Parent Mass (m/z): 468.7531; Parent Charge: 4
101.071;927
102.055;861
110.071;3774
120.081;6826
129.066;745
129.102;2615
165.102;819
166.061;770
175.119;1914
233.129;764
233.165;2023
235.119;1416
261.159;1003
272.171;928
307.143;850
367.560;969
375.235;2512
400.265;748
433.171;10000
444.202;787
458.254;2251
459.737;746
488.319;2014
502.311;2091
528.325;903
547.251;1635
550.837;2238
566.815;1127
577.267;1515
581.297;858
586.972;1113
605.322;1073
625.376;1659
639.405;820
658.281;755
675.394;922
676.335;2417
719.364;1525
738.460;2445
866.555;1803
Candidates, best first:
1. LFDNHLGKSANFQKPR (prob. 99%)
Formula: C84H130N26O23
Calculated monoisotopic mass: 1870.9802 Da
Precursor error: +1.6 ppm
Share of listed intensity explained: 31%
Backbone bonds with an ion: 8 of 15
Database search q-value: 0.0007
Protein: Myosin-7 (MYH7, P12883)
Taxon: Homo sapiens
Neutral mass: 1870.983 Da
Residues whose order the peaks leave open: D3-L6, G7-N11
Fragment annotation:
101.071;927 imm. Q
102.055;861 ?
110.071;3774 imm. H
120.081;6826 imm. F
129.066;745 ?
129.102;2615 ?
165.102;819 ?
166.061;770 ?
175.119;1914 y1
233.129;764 ?
233.165;2023 a2
235.119;1416 ?
261.159;1003 b2
272.171;928 y2
307.143;850 ?
367.560;969 ?
375.235;2512 ?
400.265;748 y3
433.171;10000 ?
444.202;787 ?
458.254;2251 ?
459.737;746 ?
488.319;2014 ?
502.311;2091 ?
528.325;903 y4
547.251;1635 ?
550.837;2238 ?
566.815;1127 y10++
577.267;1515 ?
581.297;858 ?
586.972;1113 y15+++
605.322;1073 ?
625.376;1659 ?
639.405;820 ?
658.281;755 ?
675.394;922 y5
676.335;2417 ?
719.364;1525 ?
738.460;2445 ?
866.555;1803 ?
Likely co-fragmented peptide: RLGMFNIQHC(cam)K, charge 3, m/z 468.57; its peaks: y2 307.143, y3 444.202, b4 458.254, b5 605.322, b6 719.364

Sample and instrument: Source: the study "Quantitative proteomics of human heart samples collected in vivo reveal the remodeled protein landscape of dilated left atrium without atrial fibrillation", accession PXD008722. The sample was prepared from Homo sapiens. The sample: material: right atrium biopsy; clinical group: mitral valve regurgitation; fraction: 7. The proteins underwent trypsin digestion. Spectra were recorded on Q Exactive using HCD fragmentation.